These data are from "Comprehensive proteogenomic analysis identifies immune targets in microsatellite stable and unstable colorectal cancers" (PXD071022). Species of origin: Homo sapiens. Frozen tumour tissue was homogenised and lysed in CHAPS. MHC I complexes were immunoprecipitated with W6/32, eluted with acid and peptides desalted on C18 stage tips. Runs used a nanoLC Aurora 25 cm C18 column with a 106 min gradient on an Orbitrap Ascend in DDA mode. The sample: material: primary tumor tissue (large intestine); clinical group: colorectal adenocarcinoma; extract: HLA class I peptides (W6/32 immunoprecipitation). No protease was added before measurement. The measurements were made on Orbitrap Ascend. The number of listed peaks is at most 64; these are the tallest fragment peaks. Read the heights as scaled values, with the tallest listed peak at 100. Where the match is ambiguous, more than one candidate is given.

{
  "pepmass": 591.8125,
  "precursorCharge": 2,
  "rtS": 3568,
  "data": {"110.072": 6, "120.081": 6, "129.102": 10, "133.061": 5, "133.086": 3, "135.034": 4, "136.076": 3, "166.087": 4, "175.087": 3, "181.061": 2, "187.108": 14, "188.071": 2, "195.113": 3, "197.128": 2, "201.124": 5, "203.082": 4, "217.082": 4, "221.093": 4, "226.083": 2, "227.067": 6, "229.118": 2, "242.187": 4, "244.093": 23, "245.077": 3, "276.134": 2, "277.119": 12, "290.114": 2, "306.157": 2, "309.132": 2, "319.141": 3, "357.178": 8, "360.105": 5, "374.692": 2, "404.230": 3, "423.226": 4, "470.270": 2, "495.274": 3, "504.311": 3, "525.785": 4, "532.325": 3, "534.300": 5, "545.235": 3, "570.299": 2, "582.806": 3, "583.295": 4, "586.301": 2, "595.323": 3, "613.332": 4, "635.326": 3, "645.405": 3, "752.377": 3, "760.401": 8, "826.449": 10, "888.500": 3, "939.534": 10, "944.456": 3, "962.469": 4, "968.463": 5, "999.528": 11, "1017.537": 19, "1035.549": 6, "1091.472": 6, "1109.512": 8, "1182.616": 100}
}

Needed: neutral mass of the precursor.
1181.610 Da, from (m/z − 1.00728) × 2.

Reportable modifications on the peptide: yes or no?
None.

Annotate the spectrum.
1182.616 [p], 244.093 [b2], 1017.537 [b8], 277.119 [y2-H2O], 999.528 [b8-H2O], 939.534 [y7], 826.449 [y6], 760.401 [b6], 357.178 [b3], 120.081 [imm F], 227.067 [b2-NH3], 534.300 [y8(2+)], 166.087 [y1], 525.785 [y8-NH3(2+)], 583.295 [p-NH3(2+)], 613.332 [b5], 423.226 [y3], 404.230 [internal-KQF], 888.500 [b7], 532.325 [internal-KQFK], 595.323 [b5-H2O], 582.806 [p-H2O(2+)], 570.299 [y4], 226.083 [b2-H2O], 470.270 [y7(2+)]

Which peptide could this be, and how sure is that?
* DQIKQFKEF [firm]

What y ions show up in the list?
y1, y3, y4, y6, y7 and y8.

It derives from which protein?
Mitochondrial import inner membrane translocase subunit Tim9 (TIMM9, Q9Y5J7), residues 9 to 17.

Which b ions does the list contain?
b2, b3, b5, b6, b7 and b8.

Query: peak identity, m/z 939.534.
You are looking at y7 at m/z 939.534, which corresponds to the last 7 residues (IKQFKEF), charge 1+.